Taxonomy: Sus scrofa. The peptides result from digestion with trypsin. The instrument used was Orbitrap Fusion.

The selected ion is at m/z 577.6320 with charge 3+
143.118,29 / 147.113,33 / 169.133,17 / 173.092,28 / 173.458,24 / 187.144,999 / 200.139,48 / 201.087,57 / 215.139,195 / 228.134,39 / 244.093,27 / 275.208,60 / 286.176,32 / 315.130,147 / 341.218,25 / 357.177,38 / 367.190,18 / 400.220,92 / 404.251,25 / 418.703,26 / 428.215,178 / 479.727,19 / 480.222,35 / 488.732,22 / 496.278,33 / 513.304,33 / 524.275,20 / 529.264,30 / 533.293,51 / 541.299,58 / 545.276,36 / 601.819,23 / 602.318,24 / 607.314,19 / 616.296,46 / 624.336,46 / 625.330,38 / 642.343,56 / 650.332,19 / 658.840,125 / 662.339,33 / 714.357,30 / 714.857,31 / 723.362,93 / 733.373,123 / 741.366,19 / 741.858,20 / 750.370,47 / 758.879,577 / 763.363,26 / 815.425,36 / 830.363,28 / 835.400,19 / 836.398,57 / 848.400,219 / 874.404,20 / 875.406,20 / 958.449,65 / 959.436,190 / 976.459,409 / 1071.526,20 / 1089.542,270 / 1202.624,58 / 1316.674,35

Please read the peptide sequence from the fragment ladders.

Charge 3+ and m/z 577.6320 put the neutral mass of the precursor at 1729.874 Da.

Starting from water plus a proton (19.018), the y series reads from the C-terminus:
y1 147.113: +128.095 = K
y2 275.208: +128.095 = K
y3 404.251: +129.043 = E
y4 533.293: +129.042 = E
y5 662.339: +129.046 = E
y6 733.373: +71.034 = A
y7 848.400: +115.027 = D
y8 976.459: +128.059 = Q
y9 1089.542: +113.083 = L/I
y10 1202.624: +113.082 = L/I
y11 1316.674: +114.050 = N
Subtracting the last y ion from MH+: 414.21 = an unassigned stretch

b ions read from the N-terminal end; the starting point is a proton (1.007):
b2 215.139: +214.132 = maybe L/I + T; order not shown
b3 286.176: +71.037 = A
b5 529.264: +243.088 = maybe D + Q, or E + N, or G + W; order not shown
b6 642.343: +113.079 = L/I

Between the cleavages of b 286.176 and y 1316.674, by the precursor mass: 129.04 = E

From these steps alone: <214.132>AENLLQDAEEEKK. Read L as L or I.

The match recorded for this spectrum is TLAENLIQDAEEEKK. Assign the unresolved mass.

TL accounts for the 214.132 gap (calc. 214.132).
Total: 1729.873 Da calculated, 1729.874 Da from the precursor.

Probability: 99%
Labelled peaks:
  147.113 y1
  173.092 internal-AE-CO
  187.144 a2
  200.139 internal-NL-CO
  201.087 internal-AE
  215.139 b2
  228.134 internal-NL
  244.093 internal-EN
  275.208 y2
  286.176 b3
  315.130 internal-AEN
  341.218 internal-NLI
  357.177 internal-ENL
  367.190 y6^2+
  404.251 y3
  428.215 internal-LAEN
  479.727 y8-H2O^2+
  480.222 y8-NH3^2+
  488.732 y8^2+
  529.264 b5
  533.293 y4
  545.276 y9^2+
  601.819 y10^2+
  602.318 y10^2+ iso1
  624.336 b6-H2O
  642.343 b6
  650.332 y11-NH3^2+
  658.840 y11^2+
  662.339 y5
  714.357 y12-H2O^2+
  714.857 y12-H2O^2+ iso1
  723.362 y12^2+
  733.373 y6
  750.370 y13-NH3^2+
  758.879 y13^2+
  815.425 y14^2+
  848.400 y7
  958.449 y8-H2O
  959.436 y8-NH3
  976.459 y8
  1071.526 y9-H2O
  1089.542 y9
  1202.624 y10
  1316.674 y11